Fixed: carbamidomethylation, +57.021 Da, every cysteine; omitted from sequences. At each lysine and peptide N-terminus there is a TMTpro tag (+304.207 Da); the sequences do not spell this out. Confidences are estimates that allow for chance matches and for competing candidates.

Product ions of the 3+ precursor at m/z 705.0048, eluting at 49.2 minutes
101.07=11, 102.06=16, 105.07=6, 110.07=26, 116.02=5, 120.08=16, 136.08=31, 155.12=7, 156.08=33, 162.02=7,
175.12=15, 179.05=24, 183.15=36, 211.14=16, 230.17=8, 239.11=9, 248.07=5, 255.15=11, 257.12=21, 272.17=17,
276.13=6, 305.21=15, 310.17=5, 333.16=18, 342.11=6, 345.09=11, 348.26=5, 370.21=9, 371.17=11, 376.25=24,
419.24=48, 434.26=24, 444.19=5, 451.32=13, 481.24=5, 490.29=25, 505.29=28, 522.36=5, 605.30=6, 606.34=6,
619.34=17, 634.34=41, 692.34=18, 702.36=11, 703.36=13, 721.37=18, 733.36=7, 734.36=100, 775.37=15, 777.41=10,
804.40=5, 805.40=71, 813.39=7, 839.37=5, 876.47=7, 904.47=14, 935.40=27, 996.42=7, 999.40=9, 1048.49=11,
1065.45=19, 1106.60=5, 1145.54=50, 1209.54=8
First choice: ANEDAVPLCM[+15.9949]SADFPR, 99%
PTMs: oxidation on M10
Calculated monoisotopic mass: 2111.9941 Da
Precursor error: -0.7 ppm
Bonds covered: 13 of 15
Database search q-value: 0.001
From protein: Alpha-ketoglutarate-dependent dioxygenase FTO (FTO, Q9C0B1)
Location: 163-178
Observed mass: 2111.993 Da
Stretches of unproven order: P7-L8, A12-D13
Explained peaks:
102.06 → immonium E
120.08 → immonium F
175.12 → y_1
255.15 → y_2-NH3
272.17 → y_2
305.21 → cleaved tag
348.26 → a_1
371.17 → internal PLC
376.25 → b_1
419.24 → y_3
490.29 → b_2
605.30 → y_5
619.34 → b_3
692.34 → y_6
734.36 → b_4
775.37 → y_7-CH4SO
777.41 → a_5
805.40 → b_5
839.37 → y_7
876.47 → a_6
904.47 → b_6
935.40 → y_8-CH4SO
999.40 → y_8
1048.49 → y_9-CH4SO
1145.54 → y_10-CH4SO
1209.54 → y_10

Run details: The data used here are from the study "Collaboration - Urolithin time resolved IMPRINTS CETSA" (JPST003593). The biological material was derived from Homo sapiens. The protease here was trypsin. MS instrument: Q Exactive | fragmentation: HCD.